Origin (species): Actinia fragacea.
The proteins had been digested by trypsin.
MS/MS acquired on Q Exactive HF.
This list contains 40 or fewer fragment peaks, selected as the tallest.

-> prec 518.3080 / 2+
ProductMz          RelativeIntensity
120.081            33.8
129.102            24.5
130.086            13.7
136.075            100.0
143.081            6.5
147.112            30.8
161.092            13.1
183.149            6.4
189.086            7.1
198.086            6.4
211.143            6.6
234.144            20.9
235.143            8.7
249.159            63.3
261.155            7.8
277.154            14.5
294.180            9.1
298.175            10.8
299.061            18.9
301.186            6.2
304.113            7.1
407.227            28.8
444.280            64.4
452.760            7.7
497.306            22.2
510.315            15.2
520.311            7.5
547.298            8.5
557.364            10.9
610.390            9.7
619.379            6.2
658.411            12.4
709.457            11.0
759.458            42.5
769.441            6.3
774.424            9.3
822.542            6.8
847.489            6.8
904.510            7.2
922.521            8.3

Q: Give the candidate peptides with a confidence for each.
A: LYTTLPISK
Reliability: 0.99

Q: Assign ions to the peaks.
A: y1 at 147.112 | y2 at 234.144 | y4 at 444.280 | y5 at 557.364 | y6 at 658.411 | y7 at 759.458 | y8 at 922.521 | b2 at 277.154 | y1-H2O at 129.102 | y1-NH3 at 130.086 | y8-H2O at 904.510 | y8-H2O++ at 452.760 | a2 at 249.159 | int(LP-CO) at 183.149 | int(LP) at 211.143 | int(PIS) at 298.175 | imm(Y) at 136.075

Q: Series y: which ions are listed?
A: y1, y2, y4, y5, y6, y7 and y8.